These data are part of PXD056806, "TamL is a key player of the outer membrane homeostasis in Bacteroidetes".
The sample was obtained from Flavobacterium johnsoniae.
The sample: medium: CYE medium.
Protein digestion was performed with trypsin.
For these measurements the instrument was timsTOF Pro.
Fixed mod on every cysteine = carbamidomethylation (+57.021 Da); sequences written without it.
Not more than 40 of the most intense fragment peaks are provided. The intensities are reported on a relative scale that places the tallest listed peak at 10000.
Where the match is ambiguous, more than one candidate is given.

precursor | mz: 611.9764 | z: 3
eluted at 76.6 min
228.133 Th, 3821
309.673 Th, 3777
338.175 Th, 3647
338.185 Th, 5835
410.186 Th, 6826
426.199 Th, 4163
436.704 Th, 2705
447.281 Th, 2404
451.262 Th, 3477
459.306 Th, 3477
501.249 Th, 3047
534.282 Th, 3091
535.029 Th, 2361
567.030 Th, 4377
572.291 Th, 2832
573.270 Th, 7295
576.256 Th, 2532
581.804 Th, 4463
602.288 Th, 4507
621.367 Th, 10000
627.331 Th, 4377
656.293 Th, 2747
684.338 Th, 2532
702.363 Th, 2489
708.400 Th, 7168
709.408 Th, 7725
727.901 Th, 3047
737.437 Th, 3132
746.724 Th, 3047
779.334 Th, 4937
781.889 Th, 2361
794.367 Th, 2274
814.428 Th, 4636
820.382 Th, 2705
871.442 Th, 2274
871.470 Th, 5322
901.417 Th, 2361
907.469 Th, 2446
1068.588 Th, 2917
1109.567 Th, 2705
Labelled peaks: 228.133 b2, 338.185 y2, 426.199 internal PNVD, 451.262 y3, 501.249 y8-NH3^2, 602.288 b5, 621.367 y5, 684.338 b6-NH3, 708.400 y6, 871.470 y7
Top hit: NLYPNVDFYSGIIYR (99%)
PTMs: none
Precursor mass error: -1.3 ppm
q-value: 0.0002
Order taken from the database: N1-L2, Y3-N5, V6-F8, G11-I12, Y14-R15